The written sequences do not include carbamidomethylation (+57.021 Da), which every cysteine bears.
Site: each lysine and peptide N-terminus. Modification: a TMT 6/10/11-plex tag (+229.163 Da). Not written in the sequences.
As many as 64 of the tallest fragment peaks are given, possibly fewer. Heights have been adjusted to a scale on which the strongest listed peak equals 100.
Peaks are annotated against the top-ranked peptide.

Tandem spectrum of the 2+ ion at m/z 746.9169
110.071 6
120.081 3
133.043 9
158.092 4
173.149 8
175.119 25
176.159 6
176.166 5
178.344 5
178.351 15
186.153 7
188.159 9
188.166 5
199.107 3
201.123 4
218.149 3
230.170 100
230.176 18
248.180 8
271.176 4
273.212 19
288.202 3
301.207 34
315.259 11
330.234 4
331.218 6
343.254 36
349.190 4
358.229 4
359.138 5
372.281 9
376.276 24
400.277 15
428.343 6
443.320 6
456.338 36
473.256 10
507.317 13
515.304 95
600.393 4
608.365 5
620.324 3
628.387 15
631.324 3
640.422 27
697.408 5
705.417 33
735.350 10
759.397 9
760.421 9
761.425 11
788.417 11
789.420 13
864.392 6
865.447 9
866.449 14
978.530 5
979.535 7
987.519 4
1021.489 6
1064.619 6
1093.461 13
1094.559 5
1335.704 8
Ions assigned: y1 (376.276), y2 (507.317), y3 (608.365), y4 (705.417), y5 (865.447), y6 (978.530), b1 (301.207), b2 (400.277), b3 (515.304), b4 (628.387), b5 (788.417), a1 (273.212), a2 (372.281), a4 (600.393), a5 (760.421), internal CPT (359.138), imm. C(cam) (133.043), cleaved tag (230.170)
Call: AVDICPTMK, confident
Elemental formula: C59[13C]8H115N13[15N]2O18S2
Calculated mass: 1491.8195 Da
Explained intensity: 50%
Backbone bonds with an ion: 8 of 8
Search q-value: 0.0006
Source protein: Complement C5 (C5, P06684)
Neutral mass: 1491.819 Da
Residues whose order the peaks leave open: none

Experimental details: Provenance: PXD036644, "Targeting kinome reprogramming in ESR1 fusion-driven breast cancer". The study covers Homo sapiens and Mus musculus. The sample: material: patient-derived xenograft tumor; clinical group: ER-positive breast cancer; fraction: 05. Proteins were cut into peptides with trypsin. Instrument: LTQ Orbitrap; fragmentation: HCD.